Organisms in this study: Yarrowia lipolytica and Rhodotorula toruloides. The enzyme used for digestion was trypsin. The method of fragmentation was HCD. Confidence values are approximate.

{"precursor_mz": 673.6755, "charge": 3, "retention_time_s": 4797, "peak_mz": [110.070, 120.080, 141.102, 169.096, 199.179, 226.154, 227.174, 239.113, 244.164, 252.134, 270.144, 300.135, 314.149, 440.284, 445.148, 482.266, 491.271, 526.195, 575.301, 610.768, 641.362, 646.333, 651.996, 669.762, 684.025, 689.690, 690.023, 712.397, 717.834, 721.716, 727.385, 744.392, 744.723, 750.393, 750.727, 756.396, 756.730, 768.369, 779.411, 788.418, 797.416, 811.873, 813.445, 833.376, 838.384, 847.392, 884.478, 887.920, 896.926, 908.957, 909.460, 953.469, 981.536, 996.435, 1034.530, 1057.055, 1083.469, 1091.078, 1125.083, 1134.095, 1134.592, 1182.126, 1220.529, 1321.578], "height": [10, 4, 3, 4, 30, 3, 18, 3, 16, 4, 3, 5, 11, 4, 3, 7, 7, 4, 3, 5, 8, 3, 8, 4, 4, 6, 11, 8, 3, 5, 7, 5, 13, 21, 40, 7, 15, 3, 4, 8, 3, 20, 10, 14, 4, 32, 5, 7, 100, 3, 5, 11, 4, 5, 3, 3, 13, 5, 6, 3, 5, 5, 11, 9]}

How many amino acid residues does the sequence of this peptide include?
The peptide is 16 residues long.

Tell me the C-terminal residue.
Arginine (R).

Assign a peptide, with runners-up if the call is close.
IIVASTLTHSYPFC(nem)WR
Certainty: 0.99
Also possible: none in contention

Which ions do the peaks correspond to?
833.38 [y5], 996.44 [y6], 1083.47 [y7], 1220.53 [y8], 610.77 [y8^2+], 1321.58 [y9], 717.83 [y10^2+], 811.87 [y12^2+], 847.39 [y13^2+], 896.93 [y14^2+], 953.47 [y15^2+], 227.17 [b2], 838.38 [y13-H2O^2+], 887.92 [y14-H2O^2+], 199.18 [a2], 110.07 [H immonium], 120.08 [F immonium]
Probably co-isolated: HTTLRPTTATSFSSSLQHLLSLPATASNPVPK [z=5] - 239.11 [b2], 244.16 [y2], 440.28 [y4], 641.36 [y6], 712.40 [y7], 813.45 [y8], 884.48 [y9], 981.54 [y10]